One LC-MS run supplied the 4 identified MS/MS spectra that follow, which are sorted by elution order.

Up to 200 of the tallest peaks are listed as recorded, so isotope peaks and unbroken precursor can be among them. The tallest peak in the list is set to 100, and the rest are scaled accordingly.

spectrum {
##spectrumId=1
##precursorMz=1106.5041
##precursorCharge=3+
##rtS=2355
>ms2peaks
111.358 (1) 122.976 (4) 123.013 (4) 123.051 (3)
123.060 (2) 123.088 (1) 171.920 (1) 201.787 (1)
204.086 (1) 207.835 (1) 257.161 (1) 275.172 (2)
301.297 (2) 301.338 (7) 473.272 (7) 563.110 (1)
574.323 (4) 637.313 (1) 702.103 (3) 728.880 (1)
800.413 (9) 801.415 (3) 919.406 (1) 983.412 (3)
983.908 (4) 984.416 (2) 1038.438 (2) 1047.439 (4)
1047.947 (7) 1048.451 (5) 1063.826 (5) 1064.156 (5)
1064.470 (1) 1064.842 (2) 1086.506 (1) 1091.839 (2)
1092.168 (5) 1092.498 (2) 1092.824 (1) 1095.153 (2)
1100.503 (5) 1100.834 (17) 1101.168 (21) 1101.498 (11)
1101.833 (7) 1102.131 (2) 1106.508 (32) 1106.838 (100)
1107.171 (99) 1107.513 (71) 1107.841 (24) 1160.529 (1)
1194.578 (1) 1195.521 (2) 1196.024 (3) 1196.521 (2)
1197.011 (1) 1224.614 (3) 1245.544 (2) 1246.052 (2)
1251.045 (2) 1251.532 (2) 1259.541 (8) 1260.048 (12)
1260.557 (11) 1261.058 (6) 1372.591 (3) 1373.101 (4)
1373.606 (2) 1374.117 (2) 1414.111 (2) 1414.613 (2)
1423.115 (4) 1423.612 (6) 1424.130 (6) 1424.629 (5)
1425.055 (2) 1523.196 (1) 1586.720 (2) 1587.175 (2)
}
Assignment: ETPSRETVRSEMCENSEQPQAQPETPTQK (highly likely)
Mods: none
Formula: C133H217N41O54S2
Bonds covered: 7 of 28
Species: Mus musculus
Ions assigned: {"257.161": "y(2)-H2O", "275.172": "y(2)", "473.272": "y(4)", "574.323": "y(5)", "800.413": "y(7)", "801.415": "y(7) iso1", "983.412": "b(17)^2+", "983.908": "b(17)^2+ iso1", "984.416": "b(17)^2+ iso2", "1038.438": "b(18)-H2O^2+", "1047.439": "b(18)^2+", "1047.947": "b(18)^2+ iso1", "1048.451": "b(18)^2+ iso2", "1100.503": "parent-H2O^3+", "1100.834": "parent-NH3^3+", "1101.168": "parent-NH3^3+ iso1", "1101.498": "parent-NH3^3+ iso2", "1101.833": "parent-NH3^3+ iso3", "1195.521": "b(21)^2+", "1196.024": "b(21)^2+ iso1", "1196.521": "b(21)^2+ iso2", "1224.614": "y(11)", "1251.045": "b(22)-NH3^2+", "1259.541": "b(22)^2+", "1260.048": "b(22)^2+ iso1", "1260.557": "b(22)^2+ iso2", "1261.058": "b(22)^2+ iso3", "1372.591": "b(24)^2+", "1373.101": "b(24)^2+ iso1", "1373.606": "b(24)^2+ iso2", "1374.117": "b(24)^2+ iso3", "1414.111": "b(25)-H2O^2+", "1414.613": "b(25)-H2O^2+ iso1", "1423.115": "b(25)^2+", "1423.612": "b(25)^2+ iso1"}

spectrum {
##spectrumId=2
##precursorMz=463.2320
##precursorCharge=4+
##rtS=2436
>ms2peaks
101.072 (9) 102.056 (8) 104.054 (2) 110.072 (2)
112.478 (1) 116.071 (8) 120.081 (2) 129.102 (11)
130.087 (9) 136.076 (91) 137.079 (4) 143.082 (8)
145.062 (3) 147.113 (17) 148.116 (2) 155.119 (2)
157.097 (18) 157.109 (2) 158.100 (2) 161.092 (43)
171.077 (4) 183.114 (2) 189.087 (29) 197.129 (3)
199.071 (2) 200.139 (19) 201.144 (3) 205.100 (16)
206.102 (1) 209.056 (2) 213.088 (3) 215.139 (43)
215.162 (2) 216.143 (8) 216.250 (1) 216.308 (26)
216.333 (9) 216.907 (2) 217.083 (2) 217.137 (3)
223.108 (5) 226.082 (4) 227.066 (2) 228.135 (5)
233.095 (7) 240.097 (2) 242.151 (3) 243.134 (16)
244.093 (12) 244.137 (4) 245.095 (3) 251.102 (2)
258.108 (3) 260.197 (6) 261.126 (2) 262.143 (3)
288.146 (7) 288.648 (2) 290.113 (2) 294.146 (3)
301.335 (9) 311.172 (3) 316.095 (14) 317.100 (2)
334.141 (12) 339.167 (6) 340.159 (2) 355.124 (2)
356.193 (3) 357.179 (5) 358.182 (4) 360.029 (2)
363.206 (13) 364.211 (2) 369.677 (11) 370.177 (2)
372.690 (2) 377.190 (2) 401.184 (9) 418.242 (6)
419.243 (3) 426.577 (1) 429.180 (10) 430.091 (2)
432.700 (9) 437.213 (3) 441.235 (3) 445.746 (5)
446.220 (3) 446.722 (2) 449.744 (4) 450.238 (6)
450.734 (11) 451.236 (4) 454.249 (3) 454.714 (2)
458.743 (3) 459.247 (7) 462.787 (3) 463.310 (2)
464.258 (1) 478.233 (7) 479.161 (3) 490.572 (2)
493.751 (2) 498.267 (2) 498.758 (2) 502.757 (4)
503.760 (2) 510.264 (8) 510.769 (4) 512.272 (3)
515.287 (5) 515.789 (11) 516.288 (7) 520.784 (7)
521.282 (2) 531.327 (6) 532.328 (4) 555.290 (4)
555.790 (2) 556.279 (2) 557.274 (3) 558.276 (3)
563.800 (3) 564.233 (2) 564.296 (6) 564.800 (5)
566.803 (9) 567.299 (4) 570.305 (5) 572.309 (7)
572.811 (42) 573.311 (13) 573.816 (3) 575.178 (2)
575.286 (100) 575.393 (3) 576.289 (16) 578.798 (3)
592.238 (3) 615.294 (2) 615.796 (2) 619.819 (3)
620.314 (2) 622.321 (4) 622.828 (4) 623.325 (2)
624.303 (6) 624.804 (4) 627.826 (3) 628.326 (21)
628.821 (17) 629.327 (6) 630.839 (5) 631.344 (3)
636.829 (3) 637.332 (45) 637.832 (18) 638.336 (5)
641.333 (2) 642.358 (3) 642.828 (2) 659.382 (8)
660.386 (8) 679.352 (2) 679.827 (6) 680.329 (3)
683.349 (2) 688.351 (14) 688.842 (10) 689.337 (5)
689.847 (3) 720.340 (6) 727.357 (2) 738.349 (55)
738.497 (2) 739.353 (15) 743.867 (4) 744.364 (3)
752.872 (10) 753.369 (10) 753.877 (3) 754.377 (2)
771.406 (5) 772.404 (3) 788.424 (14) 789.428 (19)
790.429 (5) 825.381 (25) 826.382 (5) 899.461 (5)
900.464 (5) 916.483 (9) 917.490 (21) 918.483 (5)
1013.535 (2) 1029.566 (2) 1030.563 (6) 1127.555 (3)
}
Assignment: TMLEDQLEGTRARSDK (highly likely)
Mods: none
Formula: C74H128N24O29S
Bonds covered: 9 of 15
Species: Mus musculus
Ions assigned: {"101.072": "immonium Q", "102.056": "immonium E", "104.054": "immonium M", "129.102": "y(1)-H2O", "130.087": "y(1)-NH3", "147.113": "y(1)", "148.116": "y(1) iso1", "205.100": "a(2)", "206.102": "a(2) iso1", "233.095": "b(2)", "262.143": "y(2)", "445.746": "y(8)^2+", "510.264": "y(9)^2+", "510.769": "y(9)^2+ iso1", "566.803": "y(10)^2+", "567.299": "y(10)^2+ iso1", "622.321": "y(11)-NH3^2+", "622.828": "y(11)-NH3^2+ iso1", "623.325": "y(11)-NH3^2+ iso2", "630.839": "y(11)^2+", "631.344": "y(11)^2+ iso1", "679.352": "y(12)-H2O^2+", "679.827": "y(12)-NH3^2+", "680.329": "y(12)-NH3^2+ iso1", "688.351": "y(12)^2+", "743.867": "y(13)-H2O^2+", "744.364": "y(13)-H2O^2+ iso1", "752.872": "y(13)^2+", "753.369": "y(13)^2+ iso1", "753.877": "y(13)^2+ iso2", "754.377": "y(13)^2+ iso3"}
Probable second peptide in the scan: IENLQEQLRDK, charge 3, m/z 462.58; its peaks: b(2) 243.134, b(3) 357.179, y(3) 418.242, y(4) 531.327, y(5) 659.382, y(6) 788.424, y(7) 916.483, y(8) 1029.566

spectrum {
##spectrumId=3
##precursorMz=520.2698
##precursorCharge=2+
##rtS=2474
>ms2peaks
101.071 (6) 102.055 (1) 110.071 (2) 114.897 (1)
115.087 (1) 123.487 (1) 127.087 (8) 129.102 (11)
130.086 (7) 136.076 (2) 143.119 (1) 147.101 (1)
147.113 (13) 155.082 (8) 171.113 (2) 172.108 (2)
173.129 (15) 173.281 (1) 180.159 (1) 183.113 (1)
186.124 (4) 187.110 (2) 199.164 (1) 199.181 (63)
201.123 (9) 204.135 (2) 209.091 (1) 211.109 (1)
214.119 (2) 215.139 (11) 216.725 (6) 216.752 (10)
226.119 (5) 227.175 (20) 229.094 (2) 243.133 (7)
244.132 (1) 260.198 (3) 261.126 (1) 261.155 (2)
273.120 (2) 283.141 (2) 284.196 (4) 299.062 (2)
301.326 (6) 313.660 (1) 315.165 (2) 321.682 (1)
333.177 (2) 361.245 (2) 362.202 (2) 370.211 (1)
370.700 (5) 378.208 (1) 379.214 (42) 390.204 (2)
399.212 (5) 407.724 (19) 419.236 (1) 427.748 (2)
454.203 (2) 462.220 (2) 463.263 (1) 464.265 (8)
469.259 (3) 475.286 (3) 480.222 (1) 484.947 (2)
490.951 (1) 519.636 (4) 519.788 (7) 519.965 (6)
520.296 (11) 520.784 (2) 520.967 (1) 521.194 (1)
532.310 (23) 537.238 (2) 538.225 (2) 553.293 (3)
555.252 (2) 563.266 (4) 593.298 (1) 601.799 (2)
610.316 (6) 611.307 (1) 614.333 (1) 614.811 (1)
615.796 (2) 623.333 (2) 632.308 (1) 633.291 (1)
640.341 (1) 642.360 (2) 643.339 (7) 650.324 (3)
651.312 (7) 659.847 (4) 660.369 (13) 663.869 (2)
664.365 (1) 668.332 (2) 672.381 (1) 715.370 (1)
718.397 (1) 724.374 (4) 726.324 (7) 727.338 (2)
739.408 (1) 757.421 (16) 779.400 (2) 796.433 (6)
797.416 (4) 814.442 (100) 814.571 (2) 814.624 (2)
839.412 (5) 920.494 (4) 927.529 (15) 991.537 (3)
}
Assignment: SLIYTEEGK (highly likely)
Mods: none
Formula: C46H74N10O17
Bonds covered: 7 of 8
Species: Mus musculus
Ions assigned: {"102.055": "immonium E", "129.102": "y(1)-H2O", "130.086": "y(1)-NH3", "136.076": "immonium Y", "147.113": "y(1)", "173.129": "a(2)", "183.113": "b(2)-H2O", "186.124": "y(2)-H2O", "187.110": "y(2)-NH3", "201.123": "b(2)", "204.135": "y(2)", "315.165": "y(3)-H2O", "333.177": "y(3)", "462.220": "y(4)", "563.266": "y(5)", "726.324": "y(6)", "839.412": "y(7)"}
Probable second peptide in the scan: ILGPQGNTIK, charge 2, m/z 520.81; its peaks: b(2) 227.175, y(2) 260.198, b(3) 284.196, y(3) 361.245, y(4) 475.286, y(5) 532.310, y(6) 660.369, y(7) 757.421, y(8) 814.442, y(9) 927.529

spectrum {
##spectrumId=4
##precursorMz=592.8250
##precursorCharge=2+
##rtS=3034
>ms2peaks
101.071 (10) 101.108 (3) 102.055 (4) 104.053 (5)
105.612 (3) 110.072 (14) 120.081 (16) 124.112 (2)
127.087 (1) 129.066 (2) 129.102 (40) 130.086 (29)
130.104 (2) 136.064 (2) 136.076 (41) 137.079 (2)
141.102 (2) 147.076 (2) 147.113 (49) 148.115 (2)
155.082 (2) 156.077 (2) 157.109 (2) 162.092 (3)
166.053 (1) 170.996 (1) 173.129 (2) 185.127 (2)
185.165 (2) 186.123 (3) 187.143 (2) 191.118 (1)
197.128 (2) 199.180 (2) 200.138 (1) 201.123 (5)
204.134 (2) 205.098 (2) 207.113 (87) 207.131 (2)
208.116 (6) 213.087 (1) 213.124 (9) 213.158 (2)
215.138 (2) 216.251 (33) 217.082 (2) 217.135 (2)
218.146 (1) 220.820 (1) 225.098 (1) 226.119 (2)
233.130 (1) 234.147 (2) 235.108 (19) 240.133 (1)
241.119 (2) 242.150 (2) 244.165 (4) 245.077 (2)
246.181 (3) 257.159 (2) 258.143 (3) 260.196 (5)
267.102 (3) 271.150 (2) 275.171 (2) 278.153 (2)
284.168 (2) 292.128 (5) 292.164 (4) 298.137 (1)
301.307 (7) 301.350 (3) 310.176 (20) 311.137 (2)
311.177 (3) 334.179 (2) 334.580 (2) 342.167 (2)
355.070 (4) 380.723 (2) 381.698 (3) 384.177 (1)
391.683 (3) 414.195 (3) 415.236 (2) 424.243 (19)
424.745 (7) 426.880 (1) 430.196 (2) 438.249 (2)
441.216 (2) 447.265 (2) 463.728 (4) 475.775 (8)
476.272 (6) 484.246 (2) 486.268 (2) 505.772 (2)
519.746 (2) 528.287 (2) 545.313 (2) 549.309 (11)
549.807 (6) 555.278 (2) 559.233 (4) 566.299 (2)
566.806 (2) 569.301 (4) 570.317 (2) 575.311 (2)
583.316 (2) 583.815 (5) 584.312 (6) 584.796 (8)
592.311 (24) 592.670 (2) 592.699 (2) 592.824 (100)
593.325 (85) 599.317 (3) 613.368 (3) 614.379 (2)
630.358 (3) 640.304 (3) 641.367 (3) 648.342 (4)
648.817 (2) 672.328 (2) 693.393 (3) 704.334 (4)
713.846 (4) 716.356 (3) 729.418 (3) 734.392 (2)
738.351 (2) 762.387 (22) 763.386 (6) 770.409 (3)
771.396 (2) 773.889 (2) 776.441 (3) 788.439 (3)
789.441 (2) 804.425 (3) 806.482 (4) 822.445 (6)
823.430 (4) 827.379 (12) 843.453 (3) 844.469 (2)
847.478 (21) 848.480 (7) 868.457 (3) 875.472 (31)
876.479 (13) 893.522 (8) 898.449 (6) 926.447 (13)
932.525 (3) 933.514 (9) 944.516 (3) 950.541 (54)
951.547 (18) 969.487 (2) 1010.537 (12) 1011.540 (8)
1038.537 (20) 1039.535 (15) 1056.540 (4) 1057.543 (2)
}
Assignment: SFGSLRNIYK (almost certain)
Mods: none
Formula: C54H85N15O15
Bonds covered: 8 of 9
Species: Mus musculus
Ions assigned: {"101.108": "immonium K", "120.081": "immonium F", "129.102": "y(1)-H2O", "130.086": "y(1)-NH3", "130.104": "y(1)-H2O iso1", "136.076": "immonium Y", "137.079": "immonium Y iso1", "147.113": "y(1)", "148.115": "y(1) iso1", "173.129": "internal SL-CO", "201.123": "internal SL", "205.098": "internal FG", "207.113": "a(2)", "208.116": "a(2) iso1", "235.108": "b(2)", "240.133": "internal GSL-H2O", "258.143": "internal GSL", "271.150": "internal RN", "292.128": "b(3)", "292.164": "y(2)-H2O", "310.176": "y(2)", "311.177": "y(2) iso1", "381.698": "b(7)^2+", "447.265": "y(7)^2+", "475.775": "y(8)^2+", "476.272": "y(8)^2+ iso1", "549.309": "y(9)^2+", "549.807": "y(9)^2+ iso1", "583.815": "parent-H2O^2+", "584.312": "parent-NH3^2+", "592.824": "parent^2+", "593.325": "parent^2+ iso1", "648.342": "b(6)", "734.392": "a(7)", "762.387": "b(7)", "763.386": "b(7) iso1", "806.482": "y(6)", "847.478": "a(8)", "848.480": "a(8) iso1", "875.472": "b(8)", "876.479": "b(8) iso1", "893.522": "y(7)", "932.525": "y(8)-H2O", "933.514": "y(8)-NH3", "950.541": "y(8)", "951.547": "y(8) iso1", "1010.537": "a(9)", "1011.540": "a(9) iso1", "1038.537": "b(9)", "1039.535": "b(9) iso1"}

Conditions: The sample is from Mus musculus. Conditions of this sample: strain: C57BL/10J; extract: SDS lysate, MED FASP LysC and trypsin digest. Enzymatic digestion was performed using trypsin. Spectra were recorded on Q Exactive HF using HCD fragmentation.